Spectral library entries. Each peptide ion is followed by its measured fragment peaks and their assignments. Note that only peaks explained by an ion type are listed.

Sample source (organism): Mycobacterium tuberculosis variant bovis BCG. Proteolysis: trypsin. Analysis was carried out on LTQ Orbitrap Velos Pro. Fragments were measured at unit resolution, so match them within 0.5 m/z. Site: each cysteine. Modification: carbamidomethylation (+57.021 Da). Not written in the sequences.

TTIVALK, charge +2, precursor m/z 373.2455
644.4,3 <y6>
599.4,1 <b6>
544.3,3 <y5 iso1>
543.4,62 <y5>
430.3,11 <y4>
415.3,1 <b4>
364.2,100 <precursor-18(2+)>
331.3,3 <y3>
298.2,5 <b3-18>
203.1,20 <b2>
175.1,8 <a2>
130.0,4 <y1-17>
Assignment confidence: 0.99